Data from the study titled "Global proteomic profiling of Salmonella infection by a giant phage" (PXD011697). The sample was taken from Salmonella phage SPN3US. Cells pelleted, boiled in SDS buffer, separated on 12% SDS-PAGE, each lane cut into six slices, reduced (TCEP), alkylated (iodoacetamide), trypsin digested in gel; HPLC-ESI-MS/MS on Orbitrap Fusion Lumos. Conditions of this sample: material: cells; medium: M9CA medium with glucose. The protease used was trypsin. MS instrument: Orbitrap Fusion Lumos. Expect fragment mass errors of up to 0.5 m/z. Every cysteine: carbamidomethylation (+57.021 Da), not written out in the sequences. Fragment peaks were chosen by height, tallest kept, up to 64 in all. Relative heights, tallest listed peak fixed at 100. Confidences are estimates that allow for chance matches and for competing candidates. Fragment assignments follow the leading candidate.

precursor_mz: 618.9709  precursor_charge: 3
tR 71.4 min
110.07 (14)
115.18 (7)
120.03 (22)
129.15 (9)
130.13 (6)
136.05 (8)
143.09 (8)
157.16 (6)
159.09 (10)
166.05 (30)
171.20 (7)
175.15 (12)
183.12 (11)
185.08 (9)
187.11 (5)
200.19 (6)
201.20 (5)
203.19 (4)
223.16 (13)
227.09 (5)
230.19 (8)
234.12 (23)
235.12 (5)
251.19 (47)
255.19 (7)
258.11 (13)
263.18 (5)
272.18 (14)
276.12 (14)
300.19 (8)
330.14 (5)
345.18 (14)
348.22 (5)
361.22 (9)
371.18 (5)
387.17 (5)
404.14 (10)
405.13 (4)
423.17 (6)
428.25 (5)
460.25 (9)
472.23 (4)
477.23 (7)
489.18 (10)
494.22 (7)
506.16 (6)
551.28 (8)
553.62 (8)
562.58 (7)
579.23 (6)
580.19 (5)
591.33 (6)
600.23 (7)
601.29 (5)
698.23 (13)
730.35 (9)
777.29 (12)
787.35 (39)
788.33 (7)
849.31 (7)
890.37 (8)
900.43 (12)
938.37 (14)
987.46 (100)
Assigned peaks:
mz,ion
120.03,imm F
157.16,y1-H2O
175.15,y1
258.11,b2-H2O
276.12,b2
361.22,y3
387.17,b3-NH3
404.14,b3
472.23,y4-NH3
489.18,y4
551.28,b4
579.23,y10 2+
600.23,y5-NH3
698.23,b5
730.35,y6
777.29,b6-H2O
787.35,y7
788.33,y7 iso1
900.43,y8
938.37,b7-NH3
ID: FQQFFPCIGIQQGER (prob. 0.99)
Elemental formula: C84H123N23O23S
Matched intensity: 32%
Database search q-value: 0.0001
Neutral mass: 1853.891 Da
Order taken from the database: F1-Q2, P6-C7, I10-Q11, G13-E14